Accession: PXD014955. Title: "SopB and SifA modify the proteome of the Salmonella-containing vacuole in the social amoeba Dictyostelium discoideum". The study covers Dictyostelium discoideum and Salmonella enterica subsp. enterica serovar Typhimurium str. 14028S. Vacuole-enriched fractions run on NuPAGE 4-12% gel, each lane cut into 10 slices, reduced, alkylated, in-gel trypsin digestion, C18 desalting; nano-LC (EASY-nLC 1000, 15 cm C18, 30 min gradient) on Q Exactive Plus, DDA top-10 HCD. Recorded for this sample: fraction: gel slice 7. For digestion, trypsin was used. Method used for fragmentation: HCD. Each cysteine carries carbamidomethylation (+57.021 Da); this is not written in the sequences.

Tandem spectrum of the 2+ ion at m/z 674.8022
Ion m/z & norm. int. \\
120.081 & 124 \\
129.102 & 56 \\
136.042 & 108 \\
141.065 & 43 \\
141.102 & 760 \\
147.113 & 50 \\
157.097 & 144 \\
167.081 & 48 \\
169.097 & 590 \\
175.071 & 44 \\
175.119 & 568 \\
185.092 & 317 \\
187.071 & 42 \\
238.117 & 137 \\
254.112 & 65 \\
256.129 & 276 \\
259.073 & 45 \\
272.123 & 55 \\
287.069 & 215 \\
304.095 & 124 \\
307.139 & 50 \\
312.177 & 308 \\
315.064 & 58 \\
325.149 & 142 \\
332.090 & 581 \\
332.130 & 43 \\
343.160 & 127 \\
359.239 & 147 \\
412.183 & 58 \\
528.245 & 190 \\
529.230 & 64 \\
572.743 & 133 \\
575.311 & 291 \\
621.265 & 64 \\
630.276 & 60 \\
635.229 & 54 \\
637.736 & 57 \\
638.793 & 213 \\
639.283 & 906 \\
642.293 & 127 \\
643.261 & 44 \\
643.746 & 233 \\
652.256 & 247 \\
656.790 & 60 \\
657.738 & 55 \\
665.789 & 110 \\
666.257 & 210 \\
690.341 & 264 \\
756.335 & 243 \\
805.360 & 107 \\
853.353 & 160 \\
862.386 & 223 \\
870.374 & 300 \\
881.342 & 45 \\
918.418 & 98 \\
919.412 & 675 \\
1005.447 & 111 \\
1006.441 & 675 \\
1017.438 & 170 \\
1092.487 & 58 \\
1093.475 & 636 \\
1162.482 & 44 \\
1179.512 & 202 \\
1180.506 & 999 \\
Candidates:
* APSSSGGDDSQ[Deamidated]ALR - almost certain
Error: -0.3 ppm
Share of listed intensity explained: 63%
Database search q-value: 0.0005
Species: Dictyostelium discoideum
Neutral mass: 1347.590 Da
Residues whose order the peaks leave open: S10-Q11, A12-L13
Peak identities: a2 at 141.102, internal-PS-CO at 157.097, internal-PS-H2O at 167.081, b2 at 169.097, internal-SS at 175.071, y1 at 175.119, internal-PS at 185.092, b3-H2O at 238.117, internal-PSS-H2O at 254.112, b3 at 256.129, internal-PSS at 272.123, b4-H2O at 325.149, b4 at 343.160, y3 at 359.239, b5-H2O at 412.183, y5 at 575.311, y13-H2O++ at 630.276, y13++ at 639.283, precursor-H2O++ at 665.789, y6 at 690.341, y7 at 805.360, y8 at 862.386, y9 at 919.412, y10 at 1006.441, y11 at 1093.475, y12 at 1180.506